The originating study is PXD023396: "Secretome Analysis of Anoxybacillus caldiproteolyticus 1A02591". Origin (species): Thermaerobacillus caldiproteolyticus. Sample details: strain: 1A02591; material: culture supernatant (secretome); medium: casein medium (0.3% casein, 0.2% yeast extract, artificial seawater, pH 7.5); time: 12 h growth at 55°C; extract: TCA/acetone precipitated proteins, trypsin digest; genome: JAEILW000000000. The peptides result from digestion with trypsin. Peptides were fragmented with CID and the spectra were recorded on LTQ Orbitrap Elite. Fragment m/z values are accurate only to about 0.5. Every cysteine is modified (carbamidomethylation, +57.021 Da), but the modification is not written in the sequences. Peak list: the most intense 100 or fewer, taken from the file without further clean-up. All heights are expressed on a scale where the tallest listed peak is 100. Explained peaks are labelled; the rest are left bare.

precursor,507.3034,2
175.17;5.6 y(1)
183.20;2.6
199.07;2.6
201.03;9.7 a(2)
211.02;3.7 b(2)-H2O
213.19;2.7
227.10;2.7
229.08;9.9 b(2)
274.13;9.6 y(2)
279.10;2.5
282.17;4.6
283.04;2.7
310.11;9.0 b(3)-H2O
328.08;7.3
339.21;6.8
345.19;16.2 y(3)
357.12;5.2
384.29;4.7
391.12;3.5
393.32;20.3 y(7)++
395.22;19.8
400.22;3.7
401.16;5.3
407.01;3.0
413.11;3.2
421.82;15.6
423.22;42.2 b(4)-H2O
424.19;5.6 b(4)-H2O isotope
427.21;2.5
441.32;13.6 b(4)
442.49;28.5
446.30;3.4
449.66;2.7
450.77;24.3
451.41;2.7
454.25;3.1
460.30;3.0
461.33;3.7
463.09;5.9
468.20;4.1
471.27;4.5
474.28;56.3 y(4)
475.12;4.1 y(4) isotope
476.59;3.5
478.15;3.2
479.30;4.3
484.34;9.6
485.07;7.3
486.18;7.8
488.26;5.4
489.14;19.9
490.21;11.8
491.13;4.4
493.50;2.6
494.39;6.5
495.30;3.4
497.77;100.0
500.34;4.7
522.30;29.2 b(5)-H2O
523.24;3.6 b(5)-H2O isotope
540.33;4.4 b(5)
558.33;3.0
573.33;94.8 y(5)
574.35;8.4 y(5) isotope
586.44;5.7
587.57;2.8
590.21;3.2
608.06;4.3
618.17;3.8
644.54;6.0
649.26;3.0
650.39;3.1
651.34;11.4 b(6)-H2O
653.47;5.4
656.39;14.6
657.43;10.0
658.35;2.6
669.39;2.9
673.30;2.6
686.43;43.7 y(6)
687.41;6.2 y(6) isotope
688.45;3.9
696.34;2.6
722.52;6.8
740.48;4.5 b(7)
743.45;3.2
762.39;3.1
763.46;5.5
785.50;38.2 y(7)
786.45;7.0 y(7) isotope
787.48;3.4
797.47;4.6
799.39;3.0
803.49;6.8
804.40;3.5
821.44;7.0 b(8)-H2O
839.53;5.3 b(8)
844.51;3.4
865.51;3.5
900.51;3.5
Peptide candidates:
- EVVIVEAVR - 99%
Modified residues: none
Chemical formula: C45H80N12O14
Calculated monoisotopic mass: 1012.5917 Da
Matched intensity: 48%
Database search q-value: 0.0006
Organism: Thermaerobacillus caldiproteolyticus
Measured neutral mass: 1012.592 Da